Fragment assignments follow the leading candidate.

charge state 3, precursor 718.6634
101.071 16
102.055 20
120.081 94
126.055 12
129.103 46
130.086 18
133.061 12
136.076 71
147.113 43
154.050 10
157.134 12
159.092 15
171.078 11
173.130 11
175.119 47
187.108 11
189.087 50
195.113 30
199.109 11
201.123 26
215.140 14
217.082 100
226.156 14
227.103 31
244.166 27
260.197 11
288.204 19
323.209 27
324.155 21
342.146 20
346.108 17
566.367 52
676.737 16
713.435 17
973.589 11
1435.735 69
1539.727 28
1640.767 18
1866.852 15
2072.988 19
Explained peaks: y1 at 147.113; y13 at 1539.727; y14 at 1640.767; y16 at 1866.852; b2 at 217.082; y1-H2O at 129.103; y1-NH3 at 130.086; a2 at 189.087; E immonium at 102.055
Candidate: SEAPETPMEEEAELVLTEK and a sodium ion in place of a proton (+21.982 Da), position not fixed by the fragments
Confidence: toss-up
Next best: nothing close

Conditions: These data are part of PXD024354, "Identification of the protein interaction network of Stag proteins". Sample species: Homo sapiens. Experimental condition: strain: HCT116 RAD21-mAID-mClover OsTIR1; material: chromatin-bound protein immunoprecipitate. The protein sample was treated with trypsin for digestion. Which instrument? Q Exactive. Multiply charged fragments may be listed at their singly charged m/z, since the data were charge-deconvoluted.